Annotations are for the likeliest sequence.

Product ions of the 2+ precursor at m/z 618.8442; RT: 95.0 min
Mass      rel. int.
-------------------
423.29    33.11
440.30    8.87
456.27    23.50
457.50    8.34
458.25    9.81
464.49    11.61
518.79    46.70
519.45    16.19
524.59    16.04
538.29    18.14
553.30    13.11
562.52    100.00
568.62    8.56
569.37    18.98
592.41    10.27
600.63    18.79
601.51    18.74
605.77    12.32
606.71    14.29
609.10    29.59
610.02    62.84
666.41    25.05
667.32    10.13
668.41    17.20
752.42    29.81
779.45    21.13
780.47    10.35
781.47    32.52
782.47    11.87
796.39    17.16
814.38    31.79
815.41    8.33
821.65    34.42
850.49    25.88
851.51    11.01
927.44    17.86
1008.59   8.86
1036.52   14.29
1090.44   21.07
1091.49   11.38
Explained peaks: 423.29 is y3 | 538.29 is y4 | 666.41 is y5 | 779.45 is y6 | 850.49 is y7 | 1036.52 is y9 | 518.79 is y9^2 | 562.52 is y10^2 | 458.25 is b5 | 814.38 is b8 | 927.44 is b9 | 1090.44 is b10 | 440.30 is b5-H2O | 553.30 is b6-H2O | 796.39 is b8-H2O | 610.02 is precursor-H2O^2 | 667.32 is y5 isotope | 780.47 is y6 isotope | 815.41 is b8 isotope | 851.51 is y7 isotope | 1091.49 is b10 isotope
Ranking: {"ISGEALKDLYK": 0.99}
Modifications: none | Formula: C56H93N13O18 | Calculated monoisotopic mass: 1235.6762 Da | Cleavages seen: 9 of 10 | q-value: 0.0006 | Source protein: phosphopyruvate hydratase (KIW84_031434, A0A9D4XT24) | Neutral mass: 1235.674 Da | Stretches of unproven order: G3-E4

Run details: Species of origin: Lathyrus oleraceus. Experimental condition: strain: k-3358 (low responsive); material: root; treatment: Rhizobium leguminosarum bv. viciae RCAM 1026 + arbuscular mycorrhizal fungi; time: 4 weeks growth; medium: non-sterile soil. Proteins were digested with trypsin. Acquisition details: instrument LTQ Orbitrap, fragmentation CID. Fragments were measured at unit resolution, so match them within 0.5 m/z.